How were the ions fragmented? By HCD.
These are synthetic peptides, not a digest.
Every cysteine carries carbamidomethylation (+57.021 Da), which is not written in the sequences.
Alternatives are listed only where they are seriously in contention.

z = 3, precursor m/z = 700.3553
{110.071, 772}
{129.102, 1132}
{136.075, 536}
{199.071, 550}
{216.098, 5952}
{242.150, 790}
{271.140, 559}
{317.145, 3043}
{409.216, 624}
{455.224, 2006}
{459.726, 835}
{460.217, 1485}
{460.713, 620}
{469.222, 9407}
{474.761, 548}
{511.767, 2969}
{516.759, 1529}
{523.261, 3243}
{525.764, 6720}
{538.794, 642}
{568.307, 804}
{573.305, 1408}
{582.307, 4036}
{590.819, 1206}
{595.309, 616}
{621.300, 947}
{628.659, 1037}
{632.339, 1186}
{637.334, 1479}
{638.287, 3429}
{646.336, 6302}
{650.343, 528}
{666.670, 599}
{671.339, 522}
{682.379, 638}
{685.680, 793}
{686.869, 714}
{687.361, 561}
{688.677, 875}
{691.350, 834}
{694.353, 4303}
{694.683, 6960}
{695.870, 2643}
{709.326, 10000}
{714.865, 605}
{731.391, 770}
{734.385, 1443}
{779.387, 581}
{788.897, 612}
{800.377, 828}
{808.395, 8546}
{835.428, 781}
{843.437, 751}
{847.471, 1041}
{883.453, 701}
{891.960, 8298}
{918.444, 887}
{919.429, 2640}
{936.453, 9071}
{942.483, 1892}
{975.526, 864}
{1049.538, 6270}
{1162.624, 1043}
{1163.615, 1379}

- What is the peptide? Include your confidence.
  TNTPKEEHLLQVADNFSR
P(correct): 99%
Competing matches: -

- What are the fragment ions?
  - y3, 409.22
- y4, 523.26
- y5, 638.29
- y6, 709.33
- y7, 808.40
- y8, 936.45
- y9, 1049.54
- y10, 1162.62
- y11^2, 650.34
- y12^2, 714.87
- y13^2, 779.39
- y14^2, 843.44
- y15^2, 891.96
- y16^2, 942.48
- y16^3, 628.66
- y17^3, 666.67
- b2, 216.10
- b3, 317.15
- b6, 671.34
- b7, 800.38
- b8^2, 469.22
- b9^2, 525.76
- b10, 1163.62
- b10^2, 582.31
- b11^2, 646.34
- b12^2, 695.87
- b13^2, 731.39
- b14^2, 788.90
- y8-H2O, 918.44
- y8-H2O^2, 459.73
- y15-NH3^2, 883.45
- b2-NH3, 199.07
- b8-H2O, 919.43
- b8-H2O^2, 460.22
- b8-NH3^2, 460.71
- b9-H2O^2, 516.76
- b10-H2O^2, 573.31
- b11-H2O^2, 637.33
- b12-H2O^2, 686.87
- b12-NH3^2, 687.36
- precursor-H2O^3, 694.35
- precursor-NH3^3, 694.68
- internal-LQ, 242.15
- internal-PKEEH, 621.30
- internal-PKEEHL, 734.39
- H immonium, 110.07